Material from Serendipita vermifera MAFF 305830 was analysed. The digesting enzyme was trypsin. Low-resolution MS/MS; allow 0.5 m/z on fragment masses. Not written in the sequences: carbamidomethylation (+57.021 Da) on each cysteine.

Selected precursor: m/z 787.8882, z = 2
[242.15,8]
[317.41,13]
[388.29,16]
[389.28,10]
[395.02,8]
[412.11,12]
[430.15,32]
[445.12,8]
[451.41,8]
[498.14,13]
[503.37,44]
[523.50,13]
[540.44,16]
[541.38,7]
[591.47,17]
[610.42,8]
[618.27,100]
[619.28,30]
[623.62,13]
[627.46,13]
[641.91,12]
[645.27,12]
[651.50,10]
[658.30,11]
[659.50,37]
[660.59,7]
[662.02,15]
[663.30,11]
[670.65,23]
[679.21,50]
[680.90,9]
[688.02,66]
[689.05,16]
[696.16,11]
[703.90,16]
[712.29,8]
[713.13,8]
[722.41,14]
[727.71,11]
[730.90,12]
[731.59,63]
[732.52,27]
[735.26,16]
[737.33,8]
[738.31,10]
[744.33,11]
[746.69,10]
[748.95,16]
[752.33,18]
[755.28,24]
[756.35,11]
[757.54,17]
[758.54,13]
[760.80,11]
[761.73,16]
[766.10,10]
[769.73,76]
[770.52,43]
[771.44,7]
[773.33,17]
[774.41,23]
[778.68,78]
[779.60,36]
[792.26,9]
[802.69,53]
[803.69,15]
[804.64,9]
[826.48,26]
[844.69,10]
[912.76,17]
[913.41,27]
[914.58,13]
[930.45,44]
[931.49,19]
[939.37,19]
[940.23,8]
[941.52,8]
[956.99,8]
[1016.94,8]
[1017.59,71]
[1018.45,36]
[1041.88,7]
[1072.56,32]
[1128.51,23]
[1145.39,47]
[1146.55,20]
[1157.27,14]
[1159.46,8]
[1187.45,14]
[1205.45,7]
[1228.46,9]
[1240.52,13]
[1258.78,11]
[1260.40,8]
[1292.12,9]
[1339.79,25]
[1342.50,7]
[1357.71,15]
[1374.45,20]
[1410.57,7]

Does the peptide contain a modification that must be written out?
Nope.

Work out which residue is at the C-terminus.
It is lysine (K).

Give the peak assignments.
y_3 = 317.41 | y_4 = 388.29 | y_5 = 503.37 | y_6 = 618.27 | y_7 = 731.59 | y_8 = 802.69 | y_9 = 930.45 | y_10 = 1017.59 | y_11 = 1145.39 | y_13++ = 659.50 | y_14++ = 688.02 | b_5 = 430.15 | b_7 = 645.27 | b_8 = 773.33 | b_11 = 1072.56 | b_12 = 1187.45 | b_13 = 1258.78 | b_14 = 1357.71 | b_5-H2O = 412.11 | b_6-H2O = 540.44 | b_7-H2O = 627.46 | b_9-H2O = 826.48 | b_13-H2O = 1240.52 | b_14-H2O = 1339.79 | b_15-H2O = 1410.57 | a_12 = 1159.46 | parent-H2O++ = 778.68 | y_6 13C = 619.28 | y_7 13C = 732.52 | y_8 13C = 803.69 | y_9 13C = 931.49 | y_10 13C = 1018.45 | y_11 13C = 1146.55

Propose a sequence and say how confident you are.
#1 SLGGDQSQALDDAVAK (99%)

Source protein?
Peptidase S8/S53 domain-containing protein (M408DRAFT_21628, A0A0C3BH50), residues 254 to 269.

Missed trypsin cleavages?
Missed sites: 0.